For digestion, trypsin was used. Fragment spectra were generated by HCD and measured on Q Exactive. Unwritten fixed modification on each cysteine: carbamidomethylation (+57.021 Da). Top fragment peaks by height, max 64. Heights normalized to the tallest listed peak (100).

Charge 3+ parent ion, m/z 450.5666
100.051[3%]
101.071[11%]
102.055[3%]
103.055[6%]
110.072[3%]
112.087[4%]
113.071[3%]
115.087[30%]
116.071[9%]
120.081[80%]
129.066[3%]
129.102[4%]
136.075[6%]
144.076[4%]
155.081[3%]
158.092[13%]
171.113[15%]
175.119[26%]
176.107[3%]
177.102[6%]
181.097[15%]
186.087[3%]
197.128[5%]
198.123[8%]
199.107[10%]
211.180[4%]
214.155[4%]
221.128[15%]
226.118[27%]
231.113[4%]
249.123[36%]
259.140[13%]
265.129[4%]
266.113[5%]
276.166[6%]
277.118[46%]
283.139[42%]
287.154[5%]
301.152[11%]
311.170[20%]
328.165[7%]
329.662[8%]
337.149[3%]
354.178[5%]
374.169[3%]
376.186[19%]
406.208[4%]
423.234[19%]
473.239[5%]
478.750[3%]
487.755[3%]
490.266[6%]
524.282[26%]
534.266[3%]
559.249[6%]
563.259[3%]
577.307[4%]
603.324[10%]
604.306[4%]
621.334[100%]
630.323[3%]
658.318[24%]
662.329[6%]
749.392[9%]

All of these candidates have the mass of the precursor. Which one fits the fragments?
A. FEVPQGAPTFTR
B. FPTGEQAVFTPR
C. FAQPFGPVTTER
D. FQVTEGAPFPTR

A, FEVPQGAPTFTR.

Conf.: almost certain
Assigned peaks:
Imm-Q 101.071
Imm-E 102.055
Imm-R-NH3 112.087
Imm-F 120.081
internal GA 129.066
y1-NH3 158.092
internal PT-CO 171.113
y1 175.119
internal PT-H2O 181.097
internal QG 186.087
internal VP 197.128
internal PQ-CO 198.123
internal PT 199.107
internal PQ 226.118
a2 249.123
y2-NH3 259.140
y2 276.166
b2 277.118
internal PQG 283.139
y5 2+ 311.170
internal PQGA 354.178
b3 376.186
y3-NH3 406.208
y3 423.234
b4 473.239
y9-H2O 2+ 478.750
y9 2+ 487.755
y4 524.282
y5-H2O 603.324
y5-NH3 604.306
y5 621.334
a6 630.323
b6 658.318
y7 749.392